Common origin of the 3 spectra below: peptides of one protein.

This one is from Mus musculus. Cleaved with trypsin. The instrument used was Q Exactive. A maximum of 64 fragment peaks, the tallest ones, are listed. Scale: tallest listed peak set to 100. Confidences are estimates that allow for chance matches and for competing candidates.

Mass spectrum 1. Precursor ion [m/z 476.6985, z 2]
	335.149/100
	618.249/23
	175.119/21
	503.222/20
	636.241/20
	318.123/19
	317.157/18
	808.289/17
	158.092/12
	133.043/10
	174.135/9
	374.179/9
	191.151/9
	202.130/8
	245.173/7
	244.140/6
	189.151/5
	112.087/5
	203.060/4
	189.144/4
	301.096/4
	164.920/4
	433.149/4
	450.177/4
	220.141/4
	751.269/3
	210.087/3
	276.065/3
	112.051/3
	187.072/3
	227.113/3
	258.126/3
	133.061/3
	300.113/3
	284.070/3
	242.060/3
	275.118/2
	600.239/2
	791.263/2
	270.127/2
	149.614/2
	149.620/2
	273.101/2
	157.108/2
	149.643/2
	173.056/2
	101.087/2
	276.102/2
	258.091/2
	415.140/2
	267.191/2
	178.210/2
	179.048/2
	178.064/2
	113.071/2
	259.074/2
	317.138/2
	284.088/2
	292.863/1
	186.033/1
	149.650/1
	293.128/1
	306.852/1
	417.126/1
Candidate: [+144.1021]-GN[+0.9840]GEDC[+57.0215]R
Match probability: 0.99
What each peak is: imm R-NH3 112.087, imm C(cam) 133.043, y1-H2O 157.108, y1-NH3 158.092, internal-N[+0.9840]G 173.056, a1 174.135, y1 175.119, internal-GE 187.072, b1 202.130, internal-DC[+57.0215] 276.065, y2-H2O 317.138, b2 317.157, y2-NH3 318.123, y2 335.149, b3 374.179, internal-N[+0.9840]GED 417.126, y3-NH3 433.149, y3 450.177, b4 503.222, b5-H2O 600.239, b5 618.249, y5 636.241, y6 751.269

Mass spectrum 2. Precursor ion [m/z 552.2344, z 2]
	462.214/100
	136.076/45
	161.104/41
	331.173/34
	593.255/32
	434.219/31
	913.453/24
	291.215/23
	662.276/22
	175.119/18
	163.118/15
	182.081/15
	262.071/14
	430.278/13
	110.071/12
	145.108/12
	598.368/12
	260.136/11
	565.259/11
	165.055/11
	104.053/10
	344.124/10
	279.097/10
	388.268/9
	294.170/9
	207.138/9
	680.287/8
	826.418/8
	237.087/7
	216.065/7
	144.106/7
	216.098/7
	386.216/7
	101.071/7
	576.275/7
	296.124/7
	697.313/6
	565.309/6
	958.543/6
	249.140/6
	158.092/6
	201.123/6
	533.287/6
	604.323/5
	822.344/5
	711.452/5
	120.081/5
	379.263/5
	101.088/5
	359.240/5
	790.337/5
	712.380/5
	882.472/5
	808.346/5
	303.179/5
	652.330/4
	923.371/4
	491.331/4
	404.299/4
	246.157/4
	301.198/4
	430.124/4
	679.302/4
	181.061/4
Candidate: [+144.1021]-DAMMSQNY
Match probability: 0.99
What each peak is: imm Q 101.071, imm M 104.053, imm Y 136.076, intact tag 145.108, y1 182.081, internal-SQ 216.098, b1 260.136, y2-NH3 279.097, y2 296.124, a2 303.179, b2 331.173, a3 434.219, b3 462.214, a4 565.259, b4 593.255, b5-H2O 662.276, b5 680.287, b6-H2O 790.337, b6 808.346

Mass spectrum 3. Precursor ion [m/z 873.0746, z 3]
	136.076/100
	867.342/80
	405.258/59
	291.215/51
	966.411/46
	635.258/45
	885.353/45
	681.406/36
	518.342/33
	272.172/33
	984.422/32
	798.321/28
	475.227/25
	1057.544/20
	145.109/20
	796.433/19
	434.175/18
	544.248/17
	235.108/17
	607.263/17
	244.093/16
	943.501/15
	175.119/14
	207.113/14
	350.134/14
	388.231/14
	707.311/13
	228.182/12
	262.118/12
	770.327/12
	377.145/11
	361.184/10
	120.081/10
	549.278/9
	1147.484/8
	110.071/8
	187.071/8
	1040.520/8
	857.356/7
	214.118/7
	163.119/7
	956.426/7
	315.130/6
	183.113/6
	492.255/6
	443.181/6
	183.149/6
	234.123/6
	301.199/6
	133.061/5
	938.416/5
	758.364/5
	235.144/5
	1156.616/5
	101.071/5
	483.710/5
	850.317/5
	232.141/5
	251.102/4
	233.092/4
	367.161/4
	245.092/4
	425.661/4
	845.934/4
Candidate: [+144.1021]-SENC[+57.0215]YSVYADQVNFDYLNK[+144.1021]
Match probability: 0.99
What each peak is: imm Q 101.071, imm F 120.081, imm Y 136.076, intact tag 145.109, internal-AD 187.071, internal-YA-CO 207.113, internal-VN 214.118, b1 232.141, internal-YS-H2O 233.092, internal-NF-CO 234.123, internal-YA 235.108, internal-EN 244.093, internal-YS 251.102, internal-NF 262.118, y1 291.215, internal-ADQ 315.130, internal-YAD 350.134, b2 361.184, internal-NFD 377.145, y2-NH3 388.231, y2 405.258, b3 475.227, y3 518.342, a4 607.263, b4 635.258, y4 681.406, a5 770.327, y5 796.433, b5 798.321, a6 857.356, b6-H2O 867.342, b6 885.353, y6 943.501, a7 956.426, b7-H2O 966.411, b7 984.422, y7-NH3 1040.520, y7 1057.544, b8 1147.484, y8 1156.616

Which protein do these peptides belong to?
A-kinase anchor protein 4 (Akap4, Q60662).

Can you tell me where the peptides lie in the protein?
SENCYSVYADQVNFDYLNK (152-170), GNGEDCR (287-293), DAMMSQNY (739-746).

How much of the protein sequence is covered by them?
They cover 4% of the protein, 34 of its 849 residues.